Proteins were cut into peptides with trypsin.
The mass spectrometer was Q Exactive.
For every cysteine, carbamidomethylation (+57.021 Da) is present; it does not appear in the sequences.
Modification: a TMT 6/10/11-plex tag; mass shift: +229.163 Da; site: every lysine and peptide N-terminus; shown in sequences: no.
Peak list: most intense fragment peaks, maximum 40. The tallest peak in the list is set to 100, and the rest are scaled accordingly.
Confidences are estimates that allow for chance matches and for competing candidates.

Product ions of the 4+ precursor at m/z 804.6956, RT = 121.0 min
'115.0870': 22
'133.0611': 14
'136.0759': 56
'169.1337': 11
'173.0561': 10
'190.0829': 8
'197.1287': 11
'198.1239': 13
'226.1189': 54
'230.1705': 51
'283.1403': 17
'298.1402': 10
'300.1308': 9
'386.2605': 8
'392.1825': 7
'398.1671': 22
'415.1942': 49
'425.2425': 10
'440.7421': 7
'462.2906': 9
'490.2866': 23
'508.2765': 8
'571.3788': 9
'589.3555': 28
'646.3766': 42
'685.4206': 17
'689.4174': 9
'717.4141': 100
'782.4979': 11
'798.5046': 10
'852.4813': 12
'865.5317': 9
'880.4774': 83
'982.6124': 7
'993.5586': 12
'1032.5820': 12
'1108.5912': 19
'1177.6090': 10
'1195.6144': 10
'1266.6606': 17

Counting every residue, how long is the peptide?
The peptide is 26 residues long.

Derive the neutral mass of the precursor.
It comes to 3214.753 Da, via (m/z − 1.00728) × 4.

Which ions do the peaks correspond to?
mz,ion
133.0611,y(1)
190.0829,y(2)
415.1942,y(4)
490.2866,b(2)
589.3555,b(3)
646.3766,b(4)
717.4141,b(5)
880.4774,b(6)
993.5586,b(7)
1108.5912,b(8)
1195.6144,b(9)
1266.6606,b(10)
1032.5820,b(15)++
173.0561,y(2)-NH3
300.1308,y(3)-H2O
398.1671,y(4)-NH3
1177.6090,b(9)-H2O
462.2906,a(2)
689.4174,a(5)
852.4813,a(6)
169.1337,internal PV-CO
197.1287,internal PV
198.1239,internal PQ-CO
226.1189,internal PQ
283.1403,internal PQG
392.1825,internal YLD
425.2425,internal PVLD
571.3788,internal NVK
685.4206,internal NNVK
136.0759,Imm-Y
230.1705,whole tag

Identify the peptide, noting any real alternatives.
1. PYVGAYLDSAINNVKPVLDTVLPQGN - confident, 99%

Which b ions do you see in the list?
b2, b3, b4, b5, b6, b7, b8, b9, b10 and b15.

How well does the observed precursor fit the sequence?
Expected m/z 804.6984; deviation -3.4 ppm.

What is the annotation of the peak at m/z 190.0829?
At m/z 190.0829: y(2), corresponding to the last 2 residues (GN), charge 1+.

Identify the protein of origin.
Apolipoprotein A-II (apoa2, B3DFP9), residues 116 to 141.